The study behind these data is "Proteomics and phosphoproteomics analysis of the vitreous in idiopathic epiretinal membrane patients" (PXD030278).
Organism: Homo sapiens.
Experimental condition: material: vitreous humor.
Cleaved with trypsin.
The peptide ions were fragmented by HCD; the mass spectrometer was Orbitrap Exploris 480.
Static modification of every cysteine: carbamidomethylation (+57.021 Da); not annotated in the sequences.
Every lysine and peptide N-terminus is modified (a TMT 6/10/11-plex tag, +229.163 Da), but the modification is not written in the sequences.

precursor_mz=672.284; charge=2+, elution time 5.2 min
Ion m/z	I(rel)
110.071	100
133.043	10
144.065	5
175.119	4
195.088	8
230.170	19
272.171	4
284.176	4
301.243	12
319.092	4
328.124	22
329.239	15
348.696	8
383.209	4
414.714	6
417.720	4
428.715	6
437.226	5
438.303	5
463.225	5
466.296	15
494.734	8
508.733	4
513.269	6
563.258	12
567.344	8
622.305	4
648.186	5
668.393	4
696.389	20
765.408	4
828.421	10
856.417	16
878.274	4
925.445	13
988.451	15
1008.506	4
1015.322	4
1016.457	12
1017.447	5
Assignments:
328.12: y3
648.19: y5
878.27: y7
1015.32: y8
329.24: b1
466.30: b2
567.34: b3
696.39: b4
348.70: b4 2+
856.42: b5
428.72: b5 2+
1016.46: b6
508.73: b6 2+
301.24: a1
438.30: a2
668.39: a4
828.42: a5
988.45: a6
195.09: internal HG
110.07: Imm-H
133.04: Imm-C(cam)
230.17: tag ion
Top candidate: VHTECCHGD, probability 90%
Modifications: only the fixed ones | Intensity explained: 76% | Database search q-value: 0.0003 | Source protein: Albumin (ALB, P02768) | Protein's organism: Homo sapiens | Measured neutral mass: 1342.553 Da | Specificity: one end was not made by the enzyme | Residues the ladder does not order: H7-D9